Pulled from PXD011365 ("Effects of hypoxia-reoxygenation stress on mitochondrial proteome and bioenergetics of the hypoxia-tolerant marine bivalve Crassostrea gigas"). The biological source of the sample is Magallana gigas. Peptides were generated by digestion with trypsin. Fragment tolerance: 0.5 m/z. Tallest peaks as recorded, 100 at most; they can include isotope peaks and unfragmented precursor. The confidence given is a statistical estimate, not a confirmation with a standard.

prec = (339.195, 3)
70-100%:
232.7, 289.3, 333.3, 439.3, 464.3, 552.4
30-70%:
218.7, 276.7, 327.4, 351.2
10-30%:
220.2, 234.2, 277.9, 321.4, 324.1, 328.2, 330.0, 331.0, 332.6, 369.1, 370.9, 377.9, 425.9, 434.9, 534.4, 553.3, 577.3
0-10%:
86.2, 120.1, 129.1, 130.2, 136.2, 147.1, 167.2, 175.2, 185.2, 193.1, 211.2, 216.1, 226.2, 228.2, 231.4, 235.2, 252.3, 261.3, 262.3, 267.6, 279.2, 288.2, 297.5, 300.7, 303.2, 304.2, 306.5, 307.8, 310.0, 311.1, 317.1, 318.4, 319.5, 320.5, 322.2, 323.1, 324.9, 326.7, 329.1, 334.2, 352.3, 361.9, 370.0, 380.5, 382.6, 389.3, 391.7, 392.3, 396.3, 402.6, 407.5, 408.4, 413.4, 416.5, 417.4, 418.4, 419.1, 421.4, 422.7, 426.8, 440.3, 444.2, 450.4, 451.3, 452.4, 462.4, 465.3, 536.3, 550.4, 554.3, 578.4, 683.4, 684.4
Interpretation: HNVILYTR
Chance of being right: 0.98
Alternative assignments: none
Mods: none
Matched intensity: 53%
Bonds covered: 5 of 7
Precursor neutral mass: 1014.563 Da
Stretches of unproven order: H1-V3
Labelled peaks: 86.2: Imm-L/I, 136.2: Imm-Y, 175.2: y1, 220.2: y3++, 232.7: b4++, 234.2: b2-H2O, 276.7: y4++, 289.3: b5++, 351.2: b3, 352.3: b3 13C, 370.9: b6++, 439.3: y3, 440.3: y3 13C, 464.3: b4, 465.3: b4 13C, 534.4: y4-H2O, 552.4: y4, 553.3: y4 13C, 577.3: b5, 578.4: b5 13C